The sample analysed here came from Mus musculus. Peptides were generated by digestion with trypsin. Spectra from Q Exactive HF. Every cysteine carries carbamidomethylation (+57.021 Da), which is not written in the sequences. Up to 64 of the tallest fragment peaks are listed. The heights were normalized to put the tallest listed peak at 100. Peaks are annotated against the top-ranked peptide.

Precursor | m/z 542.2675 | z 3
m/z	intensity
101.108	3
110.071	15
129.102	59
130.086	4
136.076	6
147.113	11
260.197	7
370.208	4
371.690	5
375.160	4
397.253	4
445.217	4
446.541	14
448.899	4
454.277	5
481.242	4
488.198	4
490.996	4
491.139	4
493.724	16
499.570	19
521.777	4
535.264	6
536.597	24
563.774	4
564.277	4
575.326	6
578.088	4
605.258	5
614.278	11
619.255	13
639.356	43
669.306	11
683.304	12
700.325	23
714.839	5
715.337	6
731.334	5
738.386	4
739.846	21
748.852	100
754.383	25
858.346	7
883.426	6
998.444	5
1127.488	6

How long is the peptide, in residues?
15 residues in total.

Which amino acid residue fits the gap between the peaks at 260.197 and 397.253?
The gap comes to 137.056. The residue that fits is histidine (H), residue mass 137.059.

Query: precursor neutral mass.
With 1.00728 as the proton mass, (m/z − 1.00728) × 3 = 1623.781 Da.

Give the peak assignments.
| m/z | ion |
|---|---|
| 147.113 | y1 |
| 260.197 | y2 |
| 397.253 | y3 |
| 454.277 | y4 |
| 639.356 | y6 |
| 754.383 | y7 |
| 883.426 | y8 |
| 998.444 | y9 |
| 1127.488 | y10 |
| 700.325 | y13²⁺ |
| 748.852 | y14²⁺ |
| 499.570 | y14³⁺ |
| 370.208 | b4 |
| 371.690 | b7²⁺ |
| 493.724 | b9²⁺ |
| 683.304 | b13²⁺ |
| 739.846 | b14²⁺ |
| 129.102 | y1-H2O |
| 130.086 | y1-NH3 |
| 731.334 | b14-NH3²⁺ |
| 101.108 | a1 |
| 536.597 | parent-NH3³⁺ |
| 614.278 | internal PGSKED |
| 110.071 | immonium H |

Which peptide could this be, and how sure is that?
1. KPGSKEDEN(deam)GQGHLK [99%]